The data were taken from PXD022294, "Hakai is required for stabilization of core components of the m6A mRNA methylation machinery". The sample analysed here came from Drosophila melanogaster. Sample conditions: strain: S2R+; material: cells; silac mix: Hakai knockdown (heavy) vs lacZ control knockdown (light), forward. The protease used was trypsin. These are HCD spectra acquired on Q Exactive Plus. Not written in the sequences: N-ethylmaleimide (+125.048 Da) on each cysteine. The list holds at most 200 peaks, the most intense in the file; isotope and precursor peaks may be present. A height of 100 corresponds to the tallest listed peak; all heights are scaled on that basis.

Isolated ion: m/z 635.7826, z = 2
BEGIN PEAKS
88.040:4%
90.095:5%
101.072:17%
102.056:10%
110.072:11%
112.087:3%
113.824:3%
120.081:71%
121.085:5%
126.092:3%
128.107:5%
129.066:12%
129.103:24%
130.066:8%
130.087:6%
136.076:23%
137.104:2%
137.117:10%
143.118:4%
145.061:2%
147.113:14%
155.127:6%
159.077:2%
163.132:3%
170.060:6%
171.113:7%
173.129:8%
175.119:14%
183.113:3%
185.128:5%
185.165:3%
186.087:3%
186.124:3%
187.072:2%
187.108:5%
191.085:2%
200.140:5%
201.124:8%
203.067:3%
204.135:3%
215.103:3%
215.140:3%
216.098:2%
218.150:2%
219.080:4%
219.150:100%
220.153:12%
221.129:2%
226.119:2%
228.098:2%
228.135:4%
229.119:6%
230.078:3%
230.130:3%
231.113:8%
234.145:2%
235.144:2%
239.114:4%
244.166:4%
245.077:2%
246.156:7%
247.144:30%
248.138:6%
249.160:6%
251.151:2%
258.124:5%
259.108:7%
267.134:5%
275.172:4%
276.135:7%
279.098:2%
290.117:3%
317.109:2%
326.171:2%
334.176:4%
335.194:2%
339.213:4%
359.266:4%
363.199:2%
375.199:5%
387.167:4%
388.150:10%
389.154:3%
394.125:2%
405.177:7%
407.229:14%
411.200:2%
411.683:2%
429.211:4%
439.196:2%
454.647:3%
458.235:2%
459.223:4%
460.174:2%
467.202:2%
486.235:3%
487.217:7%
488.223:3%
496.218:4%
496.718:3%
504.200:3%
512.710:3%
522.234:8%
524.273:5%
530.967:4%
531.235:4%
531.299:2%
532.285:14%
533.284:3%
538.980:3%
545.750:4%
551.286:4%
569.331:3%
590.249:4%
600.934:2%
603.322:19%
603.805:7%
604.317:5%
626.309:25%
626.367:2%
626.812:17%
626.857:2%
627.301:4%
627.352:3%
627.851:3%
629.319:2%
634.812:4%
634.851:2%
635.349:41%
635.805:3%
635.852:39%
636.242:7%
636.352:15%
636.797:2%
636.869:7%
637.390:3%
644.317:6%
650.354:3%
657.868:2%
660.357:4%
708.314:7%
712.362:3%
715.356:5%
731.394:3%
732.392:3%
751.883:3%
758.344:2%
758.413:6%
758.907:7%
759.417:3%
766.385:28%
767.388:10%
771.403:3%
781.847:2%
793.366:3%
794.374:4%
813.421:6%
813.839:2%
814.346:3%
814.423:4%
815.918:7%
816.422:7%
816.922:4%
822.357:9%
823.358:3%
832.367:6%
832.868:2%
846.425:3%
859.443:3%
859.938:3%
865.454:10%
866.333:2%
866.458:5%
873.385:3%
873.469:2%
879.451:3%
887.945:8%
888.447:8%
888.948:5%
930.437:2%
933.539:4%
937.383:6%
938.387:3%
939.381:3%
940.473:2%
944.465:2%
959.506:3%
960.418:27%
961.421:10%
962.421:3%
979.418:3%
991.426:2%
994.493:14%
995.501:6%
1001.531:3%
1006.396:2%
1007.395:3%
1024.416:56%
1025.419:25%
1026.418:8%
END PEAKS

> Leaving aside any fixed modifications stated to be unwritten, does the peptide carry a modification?
Yes, oxidation on M7.

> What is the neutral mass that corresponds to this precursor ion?
A neutral mass of 1269.551 Da follows from (m/z − 1.00728) × 2.

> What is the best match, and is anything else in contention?
FVSDNWM(+15.99)EAR [99%]

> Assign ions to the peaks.
m/z 219.150: a(2)
m/z 120.081: imm(F)
m/z 1024.416: y(8)
m/z 247.144: b(2)
m/z 960.418: y(8)-CH4SO
m/z 1025.419: y(8) isotope
m/z 175.119: y(1)
m/z 220.153: a(2) isotope
m/z 102.056: imm(E)
m/z 961.421: y(8)-CH4SO isotope
m/z 822.357: y(6)
m/z 1026.418: y(8) 2nd isotope
m/z 522.234: y(4)
m/z 246.156: y(2)
m/z 708.314: y(5)
m/z 644.317: y(5)-CH4SO
m/z 937.383: y(7)
m/z 832.367: b(7)-CH4SO
m/z 121.085: imm(F) isotope
m/z 375.199: y(3)
m/z 334.176: b(3)
m/z 88.040: imm(D)
m/z 512.710: y(8)^2
m/z 823.358: y(6) isotope
m/z 504.200: y(8)-NH3^2
m/z 873.385: y(7)-CH4SO
m/z 1007.395: b(8)-H2O
m/z 112.087: imm(R-NH3)
m/z 962.421: y(8)-CH4SO 2nd isotope
m/z 938.387: y(7) isotope
m/z 1006.396: y(8)-H2O
m/z 317.109: internal SDN
m/z 458.235: y(4)-CH4SO
m/z 411.683: y(6)^2